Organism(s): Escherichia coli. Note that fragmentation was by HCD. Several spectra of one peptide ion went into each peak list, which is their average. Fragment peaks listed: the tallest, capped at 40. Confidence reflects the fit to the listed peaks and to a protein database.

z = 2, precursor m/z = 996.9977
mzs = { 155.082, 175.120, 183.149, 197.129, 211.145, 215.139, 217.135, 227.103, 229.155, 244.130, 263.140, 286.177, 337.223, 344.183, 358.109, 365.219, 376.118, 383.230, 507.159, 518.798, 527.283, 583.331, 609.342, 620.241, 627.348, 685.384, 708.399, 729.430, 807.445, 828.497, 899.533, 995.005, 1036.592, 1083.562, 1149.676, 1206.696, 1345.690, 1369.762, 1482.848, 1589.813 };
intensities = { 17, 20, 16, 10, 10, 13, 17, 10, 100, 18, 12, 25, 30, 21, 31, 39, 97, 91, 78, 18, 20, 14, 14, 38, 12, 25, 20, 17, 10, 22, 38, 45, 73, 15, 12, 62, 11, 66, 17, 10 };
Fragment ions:
  175.120 y1
  518.798 y9^2+
  685.384 y12^2+
  729.430 y6
  828.497 y7
  899.533 y8
  1036.592 y9
  1149.676 y10
  1206.696 y11
  1369.762 y12
  1482.848 y13
Best hit: M[+15.9949]SEM[+15.9949]IYGIHAVQALLER
Estimated confidence: 99%
Chemical formula: C86H141N23O27S2
Monoisotopic mass: 1991.9809 Da
Protein match: 23S rRNA (guanosine-2'-O-)-methyltransferase RlmB (rlmB, P63177)
Position in protein: 1-17
Residues whose order the peaks leave open: M1-M4, Q12-E16